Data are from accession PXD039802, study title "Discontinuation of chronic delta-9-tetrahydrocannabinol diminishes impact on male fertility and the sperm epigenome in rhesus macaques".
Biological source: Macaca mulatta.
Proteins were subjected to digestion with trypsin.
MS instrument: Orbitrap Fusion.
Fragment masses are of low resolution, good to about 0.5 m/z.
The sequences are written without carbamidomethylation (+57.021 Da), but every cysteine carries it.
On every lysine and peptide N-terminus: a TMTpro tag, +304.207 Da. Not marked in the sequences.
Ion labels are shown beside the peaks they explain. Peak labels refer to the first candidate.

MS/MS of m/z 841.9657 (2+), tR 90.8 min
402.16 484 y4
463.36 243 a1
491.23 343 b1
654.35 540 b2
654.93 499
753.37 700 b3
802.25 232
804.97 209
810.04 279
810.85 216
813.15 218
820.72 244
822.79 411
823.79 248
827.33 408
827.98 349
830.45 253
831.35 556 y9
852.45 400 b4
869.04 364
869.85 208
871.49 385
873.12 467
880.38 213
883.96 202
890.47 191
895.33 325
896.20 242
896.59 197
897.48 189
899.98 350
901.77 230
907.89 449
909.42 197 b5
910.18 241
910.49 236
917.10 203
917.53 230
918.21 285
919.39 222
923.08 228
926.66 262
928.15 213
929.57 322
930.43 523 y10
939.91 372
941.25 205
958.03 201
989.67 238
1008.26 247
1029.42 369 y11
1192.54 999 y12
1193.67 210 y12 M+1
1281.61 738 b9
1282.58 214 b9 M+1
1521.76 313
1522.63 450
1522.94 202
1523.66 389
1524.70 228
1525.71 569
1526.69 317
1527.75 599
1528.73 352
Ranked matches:
* WYVVGLSGN[+0.9840]AVGR: confident
Modifications: deamidation on N9 | Elemental formula: C71[13C]7H120N18[15N]2O21 | Calculated monoisotopic mass: 1681.9112 Da | Mass error: +3.3 ppm | Matched intensity: 31% | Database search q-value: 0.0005 | Neutral mass: 1681.917 Da | Order not shown by the fragments: L6-N9, A10-R13